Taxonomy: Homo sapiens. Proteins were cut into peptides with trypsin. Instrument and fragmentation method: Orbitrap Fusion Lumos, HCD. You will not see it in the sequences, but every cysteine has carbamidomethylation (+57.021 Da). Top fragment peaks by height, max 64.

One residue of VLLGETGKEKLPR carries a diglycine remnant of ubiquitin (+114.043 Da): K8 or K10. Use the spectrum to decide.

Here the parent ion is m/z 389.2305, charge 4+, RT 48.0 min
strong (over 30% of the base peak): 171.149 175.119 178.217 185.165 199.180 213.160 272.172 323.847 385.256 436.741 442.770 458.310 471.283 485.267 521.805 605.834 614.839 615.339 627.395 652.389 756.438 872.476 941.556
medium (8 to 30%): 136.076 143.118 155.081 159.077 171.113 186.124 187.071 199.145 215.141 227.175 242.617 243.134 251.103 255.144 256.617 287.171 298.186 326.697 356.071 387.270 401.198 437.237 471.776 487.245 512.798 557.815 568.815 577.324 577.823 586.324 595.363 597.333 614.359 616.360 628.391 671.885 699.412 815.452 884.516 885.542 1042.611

y4 at 627.395 and y5 at 756.438 can be explained by K10 but not by K8. Position of the modification: K10. Written out: VLLGETGKEK[GG]LPR.

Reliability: 99%
Peak annotations: 185.165 = a2, 615.339 = y10 2+ M+1, 756.438 = y5, 272.172 = y2, 614.839 = y10 2+, 199.180 = internal-LL-CO, 521.805 = y8 2+, 471.283 = y7 2+, 442.770 = y6 2+, 213.160 = b2, 175.119 = y1, 627.395 = y4, 941.556 = y7, 385.256 = y3, 605.834 = y10-H2O 2+, 187.071 = internal-GE, 586.324 = y9 2+, 186.124 = internal-GK, 577.823 = y9-H2O 2+ M+1, 171.113 = internal-LG, 512.798 = y8-H2O 2+, 227.175 = internal-LL, 577.324 = y9-H2O 2+, 159.077 = internal-TG, 255.144 = y2-NH3, 1042.611 = y8, 143.118 = internal-LG-CO, 287.171 = internal-TGK